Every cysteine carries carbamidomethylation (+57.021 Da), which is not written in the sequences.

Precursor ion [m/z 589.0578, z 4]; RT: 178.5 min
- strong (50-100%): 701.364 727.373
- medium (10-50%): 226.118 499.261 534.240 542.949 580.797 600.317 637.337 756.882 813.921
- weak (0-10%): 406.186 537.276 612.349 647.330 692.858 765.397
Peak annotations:
406.19,y3 +ACR
534.24,y4 +Q
647.33,y5 +I
580.80,y9++
637.34,y10++ +L
701.36,y11++ +Q
765.40,y12++ +Q
813.92,y13++ +P
542.95,y13+++
499.26,b4
612.35,b5 +I
727.37,b6 +D
692.86,y11-NH3++
756.88,y12-NH3++
226.12,PQ internal
Peptide matches:
#1 NRIDIDPQQLEREVIQACR: 0.99
Molecular formula: C97H165N33O33S
Precursor error: +2.2 ppm
Explained intensity: 92%
Bonds covered: 10 of 18
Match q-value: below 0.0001
Protein: NAD-specific glutamate dehydrogenase (gdhB, Q88L55)
Species: Pseudomonas putida
Neutral mass: 2352.202 Da

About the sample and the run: This one is from Pseudomonas putida KT2440. The sample: strain: PaW85 (KT2440 isogenic); material: whole cells; genotype: wild type; medium: M9 glucose + casamino acids; time: mid-log phase. The protease used was trypsin. The measurements were made on LTQ Orbitrap XL.